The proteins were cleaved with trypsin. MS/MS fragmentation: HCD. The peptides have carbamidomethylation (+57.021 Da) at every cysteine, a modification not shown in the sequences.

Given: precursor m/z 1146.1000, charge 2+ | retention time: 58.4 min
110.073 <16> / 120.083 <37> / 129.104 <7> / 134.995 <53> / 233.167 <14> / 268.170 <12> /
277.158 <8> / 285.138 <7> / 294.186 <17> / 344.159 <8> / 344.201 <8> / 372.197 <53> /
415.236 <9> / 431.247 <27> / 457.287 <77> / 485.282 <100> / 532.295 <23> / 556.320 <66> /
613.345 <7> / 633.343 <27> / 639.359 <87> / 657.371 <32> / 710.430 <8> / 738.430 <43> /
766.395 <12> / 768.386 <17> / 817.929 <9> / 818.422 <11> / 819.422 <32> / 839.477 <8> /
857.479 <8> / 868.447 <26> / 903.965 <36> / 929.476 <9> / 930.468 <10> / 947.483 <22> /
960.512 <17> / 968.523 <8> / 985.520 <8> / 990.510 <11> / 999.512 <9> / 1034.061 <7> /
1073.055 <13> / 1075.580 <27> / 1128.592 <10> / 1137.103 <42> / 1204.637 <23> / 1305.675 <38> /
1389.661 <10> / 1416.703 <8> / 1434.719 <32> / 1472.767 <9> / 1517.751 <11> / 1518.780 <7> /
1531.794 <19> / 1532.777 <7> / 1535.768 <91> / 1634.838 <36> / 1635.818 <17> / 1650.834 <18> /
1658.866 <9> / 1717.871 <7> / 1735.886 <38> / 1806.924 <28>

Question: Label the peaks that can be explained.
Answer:
y(2) +FK	294.186
y(3) +H	431.247
y(4) +T	532.295
y(5) +T	633.343
y(6) +W	819.422
y(7) +Q	947.483
y(8) +K	1075.580
y(9) +E	1204.637
y(10) +T	1305.675
y(11) +E	1434.719
y(12) +T	1535.768
y(12)^2+	768.386
y(13) +V	1634.838
y(13)^2+	817.929
y(14) +T	1735.886
y(14)^2+	868.447
y(15) +A	1806.924
y(15)^2+	903.965
y(16)^2+ +I	960.512
b(3) +(pyro)-QLF	372.197
b(4) +I	485.282
b(5) +A	556.320
b(6) +T	657.371
b(8) +VT	857.479
b(13)	1472.767
b(14) +W	1658.866
b(17)^2+ +TTH	999.512
b(18)^2+ +F	1073.055
y(1)-H2O	129.104
y(2)-NH3	277.158
y(7)-H2O	929.476
y(7)-NH3	930.468
y(11)-H2O	1416.703
y(12)-H2O	1517.751
y(14)-H2O	1717.871
b(6)-H2O	639.359
b(7)-H2O	738.430
b(8)-H2O	839.477
b(9)-H2O	968.523
b(17)-H2O^2+	990.510
a(3)	344.201
a(4)	457.287
prec-H2O^2+	1137.103
int HF	285.138
immonium H	110.073
immonium F	120.083

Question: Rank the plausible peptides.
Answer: (pyro)-QLFIATVTETEKQWTTHFK
Certainty: very strong, 99%

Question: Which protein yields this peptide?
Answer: Zinc-regulated GTPase metalloprotein activator 1E (ZNG1E, Q5RIA9), residues 371 to 389; the same sequence is also encoded elsewhere (other genes: 3).

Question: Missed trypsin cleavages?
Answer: No cut occurred after K12, so the count is 1.

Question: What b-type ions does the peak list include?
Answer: b3, b4, b5, b6, b8, b13, b14, b17 and b18.

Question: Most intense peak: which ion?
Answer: m/z 485.282 corresponds to b(4), i.e. the first 4 residues (QLFI), charge 1+.